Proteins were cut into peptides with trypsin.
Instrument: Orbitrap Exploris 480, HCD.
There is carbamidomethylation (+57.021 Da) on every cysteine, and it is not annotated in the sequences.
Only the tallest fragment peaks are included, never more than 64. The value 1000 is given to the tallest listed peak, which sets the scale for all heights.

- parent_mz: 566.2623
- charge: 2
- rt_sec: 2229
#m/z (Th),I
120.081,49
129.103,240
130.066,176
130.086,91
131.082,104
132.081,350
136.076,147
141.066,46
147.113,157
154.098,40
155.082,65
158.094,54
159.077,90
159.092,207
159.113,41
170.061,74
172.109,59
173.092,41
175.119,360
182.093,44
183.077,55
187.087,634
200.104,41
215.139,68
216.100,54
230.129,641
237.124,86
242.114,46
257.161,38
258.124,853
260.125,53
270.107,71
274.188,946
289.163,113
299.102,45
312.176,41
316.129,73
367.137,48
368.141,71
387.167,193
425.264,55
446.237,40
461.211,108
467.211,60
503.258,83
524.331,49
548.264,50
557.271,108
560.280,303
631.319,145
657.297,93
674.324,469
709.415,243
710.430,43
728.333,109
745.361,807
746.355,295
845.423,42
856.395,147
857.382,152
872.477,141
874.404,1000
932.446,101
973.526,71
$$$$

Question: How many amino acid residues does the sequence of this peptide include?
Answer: Residues: 11.

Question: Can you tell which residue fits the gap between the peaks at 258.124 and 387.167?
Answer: Here the gap is 129.043, a match for glutamate (E) with its residue mass of 129.043.

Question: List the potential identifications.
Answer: AWEANGGGDVR (confidence 99%)

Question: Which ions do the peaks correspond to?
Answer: y9 = 874.404; y2 = 274.188; b2 = 258.124; y8 = 745.361; a2 = 230.129; y7 = 674.324; y1 = 175.119; y6 = 560.280; imm W = 159.092; b3 = 387.167; y9-NH3 = 857.382; y9-H2O = 856.395; y8-NH3 = 728.333; y7-NH3 = 657.297; y5 = 503.258; WE internal = 316.129; y1-NH3 = 158.094; y4 = 446.237; y2-NH3 = 257.161
Likely interfering peptide: SATYGQVIHR [z=2] - b2 = 159.077; b3 = 260.125; y3 = 425.264; y4 = 524.331; y6 = 709.415; y7 = 872.477; y8 = 973.526